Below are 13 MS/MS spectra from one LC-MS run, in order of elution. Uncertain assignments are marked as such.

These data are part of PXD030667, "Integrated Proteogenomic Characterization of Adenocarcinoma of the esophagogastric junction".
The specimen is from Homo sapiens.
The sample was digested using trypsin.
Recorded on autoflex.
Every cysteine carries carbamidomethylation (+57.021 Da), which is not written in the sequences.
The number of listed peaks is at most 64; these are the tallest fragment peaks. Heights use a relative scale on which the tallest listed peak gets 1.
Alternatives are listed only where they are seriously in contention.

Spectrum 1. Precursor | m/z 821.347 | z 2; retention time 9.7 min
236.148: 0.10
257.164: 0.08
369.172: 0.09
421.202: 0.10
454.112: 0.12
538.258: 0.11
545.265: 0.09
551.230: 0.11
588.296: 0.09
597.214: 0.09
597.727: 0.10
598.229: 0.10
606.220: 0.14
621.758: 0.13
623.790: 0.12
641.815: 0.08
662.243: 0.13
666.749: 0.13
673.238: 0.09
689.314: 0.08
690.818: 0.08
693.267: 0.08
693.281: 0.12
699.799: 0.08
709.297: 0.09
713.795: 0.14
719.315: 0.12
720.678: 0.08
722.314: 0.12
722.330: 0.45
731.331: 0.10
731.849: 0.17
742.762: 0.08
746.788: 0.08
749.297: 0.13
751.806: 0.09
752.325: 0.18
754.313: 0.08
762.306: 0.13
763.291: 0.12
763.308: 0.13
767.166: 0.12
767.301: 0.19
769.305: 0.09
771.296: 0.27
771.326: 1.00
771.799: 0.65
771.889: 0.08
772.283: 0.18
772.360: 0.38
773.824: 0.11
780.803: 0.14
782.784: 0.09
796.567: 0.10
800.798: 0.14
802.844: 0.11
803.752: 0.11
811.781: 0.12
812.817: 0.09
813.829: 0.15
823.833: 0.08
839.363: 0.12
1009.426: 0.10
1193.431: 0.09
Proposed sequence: KQPDS[Phospho]PAGSTTSEEK (low, 45%); else KQPDSPAGSTTS[Phospho]EEK (very low, 5%); else another sequence or form (low, 50%)
Measured neutral mass: 1640.679 Da
What each peak is (first sequence): 257.164 [b2]; 538.258 [b5-H3PO4]; 693.281 [y13++]; 772.360 [precursor-H3PO4++]

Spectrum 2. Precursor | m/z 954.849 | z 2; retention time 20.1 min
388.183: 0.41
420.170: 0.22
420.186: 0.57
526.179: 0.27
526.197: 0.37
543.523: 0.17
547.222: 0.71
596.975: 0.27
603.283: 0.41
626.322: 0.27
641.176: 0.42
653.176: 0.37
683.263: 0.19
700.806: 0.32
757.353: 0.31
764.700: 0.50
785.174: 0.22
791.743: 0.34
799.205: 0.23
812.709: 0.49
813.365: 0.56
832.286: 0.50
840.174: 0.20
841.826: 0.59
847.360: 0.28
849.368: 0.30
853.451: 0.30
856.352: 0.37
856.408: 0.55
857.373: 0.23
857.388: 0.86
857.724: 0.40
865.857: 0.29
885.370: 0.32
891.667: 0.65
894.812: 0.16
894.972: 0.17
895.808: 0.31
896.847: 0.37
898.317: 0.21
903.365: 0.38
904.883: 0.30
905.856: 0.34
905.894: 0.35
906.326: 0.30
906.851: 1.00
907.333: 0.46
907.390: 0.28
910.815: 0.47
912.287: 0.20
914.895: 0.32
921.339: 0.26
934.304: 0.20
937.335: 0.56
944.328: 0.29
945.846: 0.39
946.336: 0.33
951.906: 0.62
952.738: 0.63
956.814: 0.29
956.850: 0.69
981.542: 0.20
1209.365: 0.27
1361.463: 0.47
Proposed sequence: S[Phospho]ASYSSGHS[Phospho]QGPGPNMGK (very low, 25%); else S[Phospho]ASYSS[Phospho]GHSQGPGPNMGK (very low, 5%); else S[Phospho]ASYS[Phospho]SGHSQGPGPNMGK (very low, 5%); else SAS[Phospho]YSSGHS[Phospho]QGPGPNMGK (very low, 5%); else another sequence or form (low, 60%)
Measured neutral mass: 1907.683 Da
What each peak is (first sequence): 603.283 [y6]; 757.353 [y8]; 905.856 [precursor-H3PO4++]; 945.846 [precursor-H2O++]; 946.336 [precursor-NH3++]; 1209.365 [b11]

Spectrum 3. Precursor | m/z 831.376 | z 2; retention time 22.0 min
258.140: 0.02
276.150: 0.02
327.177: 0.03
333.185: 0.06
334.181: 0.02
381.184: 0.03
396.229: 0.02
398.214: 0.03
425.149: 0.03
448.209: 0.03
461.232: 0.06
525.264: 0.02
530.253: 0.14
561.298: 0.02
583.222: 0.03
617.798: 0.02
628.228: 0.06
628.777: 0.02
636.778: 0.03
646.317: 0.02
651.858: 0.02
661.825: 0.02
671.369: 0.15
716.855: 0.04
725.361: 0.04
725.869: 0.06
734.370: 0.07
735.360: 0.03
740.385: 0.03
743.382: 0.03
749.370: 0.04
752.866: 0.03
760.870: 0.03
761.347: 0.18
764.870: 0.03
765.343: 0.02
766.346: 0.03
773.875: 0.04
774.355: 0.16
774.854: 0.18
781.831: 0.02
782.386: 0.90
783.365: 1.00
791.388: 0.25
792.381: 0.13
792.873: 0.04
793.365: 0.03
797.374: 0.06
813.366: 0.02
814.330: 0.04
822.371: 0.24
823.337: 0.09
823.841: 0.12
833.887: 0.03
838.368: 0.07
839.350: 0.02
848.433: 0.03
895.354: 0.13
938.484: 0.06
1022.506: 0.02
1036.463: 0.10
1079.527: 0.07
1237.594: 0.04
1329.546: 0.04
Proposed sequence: S[Phospho]RTASGSSVTSLDGTR (medium, 75%); else SRT[Phospho]ASGSSVTSLDGTR (very low, 25%)
Protein: Protein NDRG1 (NDRG1, Q92597)
Measured neutral mass: 1660.737 Da
What each peak is (first sequence): 327.177 [b3-H3PO4]; 333.185 [y3]; 398.214 [b4-H3PO4]; 425.149 [b3]; 448.209 [y4]; 561.298 [y5]; 583.222 [b5]; 749.370 [y7]; 782.386 [precursor-H3PO4++]; 822.371 [precursor-H2O++]; 848.433 [y8]; 895.354 [b9-H2O]; 1022.506 [y10]; 1079.527 [y11]; 1237.594 [y13]; 1329.546 [b13]

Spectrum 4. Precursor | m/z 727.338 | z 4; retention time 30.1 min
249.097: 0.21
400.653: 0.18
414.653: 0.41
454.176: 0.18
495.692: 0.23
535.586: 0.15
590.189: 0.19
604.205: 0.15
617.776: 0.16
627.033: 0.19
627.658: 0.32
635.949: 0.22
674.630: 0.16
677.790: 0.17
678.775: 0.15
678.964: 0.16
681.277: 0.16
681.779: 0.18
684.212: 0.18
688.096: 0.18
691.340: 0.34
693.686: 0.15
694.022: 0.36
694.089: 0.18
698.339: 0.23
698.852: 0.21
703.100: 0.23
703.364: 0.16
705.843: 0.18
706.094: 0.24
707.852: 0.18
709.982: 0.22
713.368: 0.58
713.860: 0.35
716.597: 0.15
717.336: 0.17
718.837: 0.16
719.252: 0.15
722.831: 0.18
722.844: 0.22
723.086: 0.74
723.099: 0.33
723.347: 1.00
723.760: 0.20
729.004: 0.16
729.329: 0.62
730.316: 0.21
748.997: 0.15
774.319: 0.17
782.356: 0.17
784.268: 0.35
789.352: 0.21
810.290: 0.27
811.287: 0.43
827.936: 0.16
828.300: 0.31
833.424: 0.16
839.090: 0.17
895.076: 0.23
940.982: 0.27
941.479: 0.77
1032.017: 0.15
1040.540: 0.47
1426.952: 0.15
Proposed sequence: SHS[Phospho]PTHTPTPETKPPTEDELQQQIK (low, 50%); else S[Phospho]HSPTHTPTPETKPPTEDELQQQIK (very low, 35%); else another sequence or form (very low, 15%)
Protein: Regulator of G-protein signaling 7 (RGS7, P49802)
Measured neutral mass: 2905.323 Da
What each peak is (first sequence): 414.653 [b7++]; 454.176 [b8-H2O++]; 590.189 [b5]; 627.658 [y16+++]; 635.949 [b17+++]; 693.686 [y18+++]; 694.022 [y18+++ isotope]; 713.368 [y12++]; 722.844 [precursor-H2O++++]; 723.086 [precursor-NH3++++]; 723.099 [precursor-H2O++++ isotope]; 723.347 [precursor-H2O++++ 2nd isotope]; 730.316 [b7-H3PO4]; 810.290 [b7-H2O]; 827.936 [y14++]; 828.300 [b7]; 839.090 [y22+++]; 940.982 [y16++]

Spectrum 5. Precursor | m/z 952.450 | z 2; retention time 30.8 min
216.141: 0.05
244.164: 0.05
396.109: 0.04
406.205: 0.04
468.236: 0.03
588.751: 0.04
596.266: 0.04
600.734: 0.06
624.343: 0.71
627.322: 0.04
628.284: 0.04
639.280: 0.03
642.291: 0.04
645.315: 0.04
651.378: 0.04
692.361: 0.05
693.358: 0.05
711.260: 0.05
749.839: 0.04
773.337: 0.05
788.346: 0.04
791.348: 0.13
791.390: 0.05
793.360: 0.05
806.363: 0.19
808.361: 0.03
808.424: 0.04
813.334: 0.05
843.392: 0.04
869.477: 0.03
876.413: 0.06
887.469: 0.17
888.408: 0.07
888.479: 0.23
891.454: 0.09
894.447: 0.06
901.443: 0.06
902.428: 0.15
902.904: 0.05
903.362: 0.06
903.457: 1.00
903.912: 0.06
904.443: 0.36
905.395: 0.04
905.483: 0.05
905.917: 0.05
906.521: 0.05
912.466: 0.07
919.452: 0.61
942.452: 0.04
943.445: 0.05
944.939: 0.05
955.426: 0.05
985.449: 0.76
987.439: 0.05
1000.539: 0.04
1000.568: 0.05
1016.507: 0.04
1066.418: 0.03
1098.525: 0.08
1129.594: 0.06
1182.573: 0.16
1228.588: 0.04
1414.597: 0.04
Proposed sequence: KYQEQELPPS[Phospho]PPSAPR (fairly high, 90%)
Mods: phosphorylation on S10
Protein: Ras-related protein R-Ras (RRAS, P10301)
Measured neutral mass: 1902.885 Da
Stretches of unproven order: K1-E6, P11-R16
What each peak is: 624.343 [y6]; 693.358 [y7-H3PO4]; 773.337 [y7-H2O]; 788.346 [b6-H2O]; 791.348 [y7]; 806.363 [b6]; 808.361 [b14-NH3++]; 887.469 [y9-H3PO4]; 888.408 [y8]; 891.454 [a7]; 901.443 [b7-H2O]; 902.428 [b7-NH3]; 903.457 [precursor-H3PO4++]; 919.452 [b7]; 943.445 [precursor-H2O++]; 985.449 [y9]; 1000.568 [y10-H3PO4]; 1016.507 [b8]; 1098.525 [y10]; 1129.594 [y11-H3PO4]; 1182.573 [b10-H3PO4]

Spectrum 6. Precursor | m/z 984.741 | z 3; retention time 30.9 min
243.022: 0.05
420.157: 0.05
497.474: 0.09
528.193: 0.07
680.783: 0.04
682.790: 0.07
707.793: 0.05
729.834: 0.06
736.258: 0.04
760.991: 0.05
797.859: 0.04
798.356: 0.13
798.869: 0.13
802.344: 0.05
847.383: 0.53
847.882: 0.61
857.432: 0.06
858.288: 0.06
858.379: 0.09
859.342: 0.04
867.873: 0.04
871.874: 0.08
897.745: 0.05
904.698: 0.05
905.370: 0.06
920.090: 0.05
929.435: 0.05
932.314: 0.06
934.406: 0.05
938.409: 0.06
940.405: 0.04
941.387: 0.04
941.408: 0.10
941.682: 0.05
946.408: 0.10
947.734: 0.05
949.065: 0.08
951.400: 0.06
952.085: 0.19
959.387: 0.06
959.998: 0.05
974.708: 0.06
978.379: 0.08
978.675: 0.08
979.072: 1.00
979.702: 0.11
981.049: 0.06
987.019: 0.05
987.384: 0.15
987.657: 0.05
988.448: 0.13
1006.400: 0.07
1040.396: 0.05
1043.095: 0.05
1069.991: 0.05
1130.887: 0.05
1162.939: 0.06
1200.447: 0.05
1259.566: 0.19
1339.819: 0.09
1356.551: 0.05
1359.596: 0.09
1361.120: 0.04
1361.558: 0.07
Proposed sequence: QITGPEEADRPPSMSSHDTAS[Phospho]PAAPS[Phospho]R (very low, 25%); else QITGPEEADRPPSMSSHDT[Phospho]AS[Phospho]PAAPSR (very low, 10%); else QITGPEEADRPPSMSSHDT[Phospho]ASPAAPS[Phospho]R (very low, 5%); else another sequence or form (low, 60%)
Measured neutral mass: 2951.201 Da
What each peak is (first sequence): 798.869 [b15++]; 941.408 [b9]; 952.085 [precursor-H3PO4+++]; 979.072 [precursor-NH3+++]; 1006.400 [y18++]

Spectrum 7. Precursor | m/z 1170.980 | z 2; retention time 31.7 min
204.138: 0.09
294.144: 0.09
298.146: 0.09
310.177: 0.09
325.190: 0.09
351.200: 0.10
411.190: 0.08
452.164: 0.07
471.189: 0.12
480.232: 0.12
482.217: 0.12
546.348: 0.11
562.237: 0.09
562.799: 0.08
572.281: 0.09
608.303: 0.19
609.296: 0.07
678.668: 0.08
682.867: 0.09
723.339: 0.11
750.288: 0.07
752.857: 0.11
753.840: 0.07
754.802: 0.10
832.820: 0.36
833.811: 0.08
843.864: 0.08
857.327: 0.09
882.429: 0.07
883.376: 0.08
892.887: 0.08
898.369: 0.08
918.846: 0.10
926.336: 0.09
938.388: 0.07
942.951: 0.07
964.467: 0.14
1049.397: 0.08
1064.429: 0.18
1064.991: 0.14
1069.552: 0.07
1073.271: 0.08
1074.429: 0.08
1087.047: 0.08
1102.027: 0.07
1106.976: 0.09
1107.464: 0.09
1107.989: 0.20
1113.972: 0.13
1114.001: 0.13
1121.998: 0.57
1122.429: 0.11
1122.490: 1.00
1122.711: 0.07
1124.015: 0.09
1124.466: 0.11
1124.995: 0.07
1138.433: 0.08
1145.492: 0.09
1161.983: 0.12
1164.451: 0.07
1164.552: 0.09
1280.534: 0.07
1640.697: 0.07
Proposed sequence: DSQGTYSS[Phospho]RDAELQDQEFGK (low, 55%); else DSQGTYS[Phospho]SRDAELQDQEFGK (very low, 15%); else DS[Phospho]QGTYSSRDAELQDQEFGK (very low, 10%); else DSQGT[Phospho]YSSRDAELQDQEFGK (very low, 5%)
Protein: 182 kDa tankyrase-1-binding protein (TNKS1BP1, Q9C0C2)
Measured neutral mass: 2339.945 Da
What each peak is (first sequence): 204.138 [y2]; 351.200 [y3]; 471.189 [b5-H2O]; 608.303 [y5]; 723.339 [y6]; 752.857 [y13-H3PO4++]; 964.467 [y8]; 1121.998 [precursor-H3PO4++]; 1122.490 [precursor-H3PO4++ isotope]; 1161.983 [precursor-H2O++]; 1164.552 [y10]

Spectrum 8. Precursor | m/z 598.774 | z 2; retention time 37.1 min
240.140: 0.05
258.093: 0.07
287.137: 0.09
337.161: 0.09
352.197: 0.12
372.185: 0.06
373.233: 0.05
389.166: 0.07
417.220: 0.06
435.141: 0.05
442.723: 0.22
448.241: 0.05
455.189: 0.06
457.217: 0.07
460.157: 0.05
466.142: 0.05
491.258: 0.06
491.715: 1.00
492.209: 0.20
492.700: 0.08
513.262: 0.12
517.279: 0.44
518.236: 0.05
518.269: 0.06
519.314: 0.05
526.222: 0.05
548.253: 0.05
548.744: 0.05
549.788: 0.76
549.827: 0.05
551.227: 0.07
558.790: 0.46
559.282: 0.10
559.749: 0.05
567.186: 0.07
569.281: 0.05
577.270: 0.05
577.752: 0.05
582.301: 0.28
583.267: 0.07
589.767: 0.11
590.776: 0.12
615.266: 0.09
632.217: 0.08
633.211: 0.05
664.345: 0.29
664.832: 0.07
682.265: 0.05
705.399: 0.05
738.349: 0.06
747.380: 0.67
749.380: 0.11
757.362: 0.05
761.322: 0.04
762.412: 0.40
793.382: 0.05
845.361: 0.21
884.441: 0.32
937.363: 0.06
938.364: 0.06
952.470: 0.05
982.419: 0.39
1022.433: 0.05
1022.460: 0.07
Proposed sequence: TIHT[Phospho]FPCLK (high, 99%)
Mods: phosphorylation on T4
Protein: Cerebellar degeneration-related protein 2-like (CDR2L, Q86X02)
Measured neutral mass: 1195.533 Da
Stretches of unproven order: L8-K9
What each peak is: 352.197 [b3]; 389.166 [b6++]; 442.723 [y7-H3PO4++]; 491.715 [y7++]; 517.279 [y4]; 548.253 [y8++]; 549.788 [precursor-H3PO4++]; 582.301 [b5-H3PO4]; 589.767 [precursor-H2O++]; 664.345 [y5]; 747.380 [y6-H3PO4]; 845.361 [y6]; 884.441 [y7-H3PO4]; 937.363 [b7]; 938.364 [b7 isotope]; 952.470 [b8-H3PO4]; 982.419 [y7]

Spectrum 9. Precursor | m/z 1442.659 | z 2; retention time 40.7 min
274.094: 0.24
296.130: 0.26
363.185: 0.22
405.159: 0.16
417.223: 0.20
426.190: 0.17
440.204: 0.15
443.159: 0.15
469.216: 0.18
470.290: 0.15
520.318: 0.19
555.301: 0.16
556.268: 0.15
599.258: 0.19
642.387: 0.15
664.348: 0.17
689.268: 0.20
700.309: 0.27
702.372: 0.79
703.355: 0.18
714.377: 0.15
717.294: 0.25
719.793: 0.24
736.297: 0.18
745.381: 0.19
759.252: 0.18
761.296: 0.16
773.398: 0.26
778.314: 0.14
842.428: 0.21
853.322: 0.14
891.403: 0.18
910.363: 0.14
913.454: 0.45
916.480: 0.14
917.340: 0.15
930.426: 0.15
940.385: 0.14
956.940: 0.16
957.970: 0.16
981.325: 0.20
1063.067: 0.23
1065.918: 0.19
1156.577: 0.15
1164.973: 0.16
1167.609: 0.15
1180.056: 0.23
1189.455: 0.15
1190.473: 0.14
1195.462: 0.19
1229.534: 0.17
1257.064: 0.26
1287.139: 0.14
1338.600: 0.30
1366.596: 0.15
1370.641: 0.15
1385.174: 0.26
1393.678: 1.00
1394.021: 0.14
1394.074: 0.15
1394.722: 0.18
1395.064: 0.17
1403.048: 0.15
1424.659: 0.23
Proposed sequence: SEEETSPLVTHQNPAGPVAS[Phospho]APELESK (fairly high, 90%)
Mods: phosphorylation on S20
Protein: Neutral amino acid transporter A (SLC1A4, P43007)
Measured neutral mass: 2883.303 Da
Stretches of unproven order: S1-V9, T10-Q12, N13-A19, P22-L24, E25-K27
What each peak is: 363.185 [y3]; 702.372 [y6]; 773.398 [y7]; 842.428 [y8-H3PO4]; 913.454 [y9-H3PO4]; 940.385 [y8]; 956.940 [y18++]; 1156.577 [y23-H3PO4++]; 1338.600 [b12]; 1393.678 [precursor-H3PO4++]

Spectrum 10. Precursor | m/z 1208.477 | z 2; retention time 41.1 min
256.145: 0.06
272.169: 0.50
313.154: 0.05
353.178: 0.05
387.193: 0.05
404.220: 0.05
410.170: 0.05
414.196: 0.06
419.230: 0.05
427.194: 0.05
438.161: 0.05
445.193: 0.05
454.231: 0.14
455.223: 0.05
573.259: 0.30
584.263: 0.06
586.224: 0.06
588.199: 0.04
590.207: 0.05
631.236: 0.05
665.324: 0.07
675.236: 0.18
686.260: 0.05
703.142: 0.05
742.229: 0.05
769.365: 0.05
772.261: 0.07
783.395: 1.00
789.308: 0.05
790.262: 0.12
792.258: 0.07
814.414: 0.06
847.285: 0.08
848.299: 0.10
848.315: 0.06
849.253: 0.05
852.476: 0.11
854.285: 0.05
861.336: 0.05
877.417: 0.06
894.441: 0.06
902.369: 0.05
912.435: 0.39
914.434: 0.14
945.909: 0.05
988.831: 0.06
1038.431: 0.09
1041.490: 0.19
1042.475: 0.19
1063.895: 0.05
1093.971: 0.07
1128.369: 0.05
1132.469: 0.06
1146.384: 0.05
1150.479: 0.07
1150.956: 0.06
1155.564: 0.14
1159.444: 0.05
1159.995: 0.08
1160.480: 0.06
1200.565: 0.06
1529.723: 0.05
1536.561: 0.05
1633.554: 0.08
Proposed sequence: GSVSDCS[Phospho]DGTSELEEPLGEDPR (very low, 30%); else GSVS[Phospho]DCSDGTSELEEPLGEDPR (very low, 25%); else GSVSDCSDGTS[Phospho]ELEEPLGEDPR (very low, 15%); else GS[Phospho]VSDCSDGTSELEEPLGEDPR (very low, 10%); else another sequence or form (very low, 20%)
Protein: ETS domain-containing transcription factor ERF (ERF, P50548)
Measured neutral mass: 2414.939 Da
What each peak is (first sequence): 272.169 [y2]; 313.154 [b4-H2O]; 387.193 [y3]; 573.259 [y5]; 588.199 [b6-H2O]; 675.236 [b7-H3PO4]; 783.395 [y7]; 790.262 [b8-H3PO4]; 847.285 [b9-H3PO4]; 894.441 [y8-H2O]; 912.435 [y8]; 1041.490 [y9]; 1633.554 [b15]

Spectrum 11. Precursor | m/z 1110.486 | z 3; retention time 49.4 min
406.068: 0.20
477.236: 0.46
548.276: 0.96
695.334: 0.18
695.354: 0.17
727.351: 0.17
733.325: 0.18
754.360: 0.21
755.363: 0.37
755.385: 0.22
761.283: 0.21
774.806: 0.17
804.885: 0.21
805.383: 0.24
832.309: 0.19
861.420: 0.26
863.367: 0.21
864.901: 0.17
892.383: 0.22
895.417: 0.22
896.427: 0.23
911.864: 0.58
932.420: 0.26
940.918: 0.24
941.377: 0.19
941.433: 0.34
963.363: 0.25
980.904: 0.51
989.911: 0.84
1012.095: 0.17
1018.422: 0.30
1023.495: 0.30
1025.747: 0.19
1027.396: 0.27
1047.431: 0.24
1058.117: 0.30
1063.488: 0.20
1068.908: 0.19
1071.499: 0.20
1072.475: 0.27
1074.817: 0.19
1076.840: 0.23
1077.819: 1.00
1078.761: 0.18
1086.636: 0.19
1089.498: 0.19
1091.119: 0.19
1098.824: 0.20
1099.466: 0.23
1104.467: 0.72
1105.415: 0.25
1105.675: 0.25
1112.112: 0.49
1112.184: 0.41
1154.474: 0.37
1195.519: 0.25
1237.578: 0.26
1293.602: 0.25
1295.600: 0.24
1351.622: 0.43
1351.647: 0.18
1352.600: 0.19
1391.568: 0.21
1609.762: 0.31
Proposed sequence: SASACSTPTHT[Phospho]PQDSLTGVGGDVQEAFAQSSR (very low, 25%); else S[Phospho]ASACSTPTHTPQDSLTGVGGDVQEAFAQSSR (very low, 20%); else SASACST[Phospho]PTHTPQDSLTGVGGDVQEAFAQSSR (very low, 15%); else SASACS[Phospho]TPTHTPQDSLTGVGGDVQEAFAQSSR (very low, 15%); else another sequence or form (very low, 25%)
Measured neutral mass: 3328.436 Da
What each peak is (first sequence): 477.236 [y4]; 548.276 [y5]; 695.354 [y6]; 754.360 [y15++]; 761.283 [b14++]; 804.885 [y16++]; 805.383 [y16++ isotope]; 861.420 [y17++]; 863.367 [b9]; 895.417 [y8]; 896.427 [y18-NH3++]; 911.864 [b17++]; 940.918 [b19-H3PO4++]; 980.904 [b19-H2O++]; 989.911 [b19++]; 1018.422 [b20++]; 1023.495 [y9]; 1077.819 [precursor-H3PO4+++]; 1104.467 [b22++]; 1237.578 [y11]; 1351.622 [y13]; 1391.568 [b27++]

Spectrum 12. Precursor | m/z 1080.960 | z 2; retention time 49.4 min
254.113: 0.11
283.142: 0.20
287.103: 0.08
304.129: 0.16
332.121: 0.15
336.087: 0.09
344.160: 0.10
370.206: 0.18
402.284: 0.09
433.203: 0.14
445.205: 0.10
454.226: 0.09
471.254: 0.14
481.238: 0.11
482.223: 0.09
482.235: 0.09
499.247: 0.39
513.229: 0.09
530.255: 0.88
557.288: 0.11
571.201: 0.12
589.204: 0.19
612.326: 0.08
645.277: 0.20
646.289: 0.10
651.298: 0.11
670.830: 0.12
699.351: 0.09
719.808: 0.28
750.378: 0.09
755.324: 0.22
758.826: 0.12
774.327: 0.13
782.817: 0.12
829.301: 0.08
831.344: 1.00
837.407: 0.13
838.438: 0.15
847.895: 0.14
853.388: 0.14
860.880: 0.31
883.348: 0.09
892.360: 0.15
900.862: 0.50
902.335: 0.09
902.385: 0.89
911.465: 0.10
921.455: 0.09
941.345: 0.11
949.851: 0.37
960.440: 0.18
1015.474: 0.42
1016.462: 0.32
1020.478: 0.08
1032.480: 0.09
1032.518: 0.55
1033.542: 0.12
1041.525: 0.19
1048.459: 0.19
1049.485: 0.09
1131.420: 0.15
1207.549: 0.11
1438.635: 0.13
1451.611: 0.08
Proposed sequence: AAVQELS[Phospho]S[Phospho]SILAGEDPEER (low, 40%); else AAVQELS[Phospho]SS[Phospho]ILAGEDPEER (very low, 35%); else AAVQELSS[Phospho]S[Phospho]ILAGEDPEER (very low, 25%)
Protein: Presenilin-1 (PSEN1, P49768)
Measured neutral mass: 2159.905 Da
What each peak is (first sequence): 370.206 [b4]; 433.203 [y3]; 471.254 [a5]; 481.238 [b5-H2O]; 482.223 [b5-NH3]; 499.247 [b5]; 513.229 [y4-NH3]; 530.255 [y4]; 612.326 [b6]; 645.277 [y5]; 774.327 [y6]; 831.344 [y7]; 902.385 [y8]; 1015.474 [y9]; 1048.459 [b10-H3PO4]; 1451.611 [y13-H3PO4]

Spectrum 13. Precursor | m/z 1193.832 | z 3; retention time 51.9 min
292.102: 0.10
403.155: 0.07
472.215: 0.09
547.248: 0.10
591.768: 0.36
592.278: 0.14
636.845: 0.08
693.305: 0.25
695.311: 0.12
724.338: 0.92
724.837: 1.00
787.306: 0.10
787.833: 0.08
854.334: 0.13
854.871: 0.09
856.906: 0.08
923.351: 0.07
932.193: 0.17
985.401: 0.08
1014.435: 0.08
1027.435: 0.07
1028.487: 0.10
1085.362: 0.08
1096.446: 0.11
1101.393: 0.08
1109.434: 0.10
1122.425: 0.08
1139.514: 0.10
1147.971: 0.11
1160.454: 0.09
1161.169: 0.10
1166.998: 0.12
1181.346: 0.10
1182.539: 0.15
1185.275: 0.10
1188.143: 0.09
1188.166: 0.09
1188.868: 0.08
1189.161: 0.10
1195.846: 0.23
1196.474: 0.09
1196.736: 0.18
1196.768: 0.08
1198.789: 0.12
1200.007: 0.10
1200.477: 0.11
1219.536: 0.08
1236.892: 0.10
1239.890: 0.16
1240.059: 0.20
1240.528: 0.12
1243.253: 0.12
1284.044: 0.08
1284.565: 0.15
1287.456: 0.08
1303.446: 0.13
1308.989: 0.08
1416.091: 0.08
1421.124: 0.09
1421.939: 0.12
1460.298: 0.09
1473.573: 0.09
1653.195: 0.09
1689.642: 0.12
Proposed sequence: QASTGS[Phospho]ELCSPSPGSGSFGEEPPAPQYTGPFCGR (very low, 25%); else QAS[Phospho]TGSELCSPSPGSGSFGEEPPAPQYTGPFCGR (very low, 25%); else QAST[Phospho]GSELCSPSPGSGSFGEEPPAPQYTGPFCGR (very low, 10%); else another sequence or form (low, 40%)
Measured neutral mass: 3578.474 Da
What each peak is (first sequence): 547.248 [int(PQYTG)]; 591.768 [y10++]; 693.305 [y6]; 724.338 [y13++]; 724.837 [y13++ isotope]; 854.334 [b8]; 1101.393 [b10]; 1139.514 [y22-NH3++]; 1161.169 [precursor-H3PO4+++]; 1182.539 [y10]; 1188.166 [precursor-NH3+++]; 1240.059 [y24++]; 1284.565 [b13-H3PO4]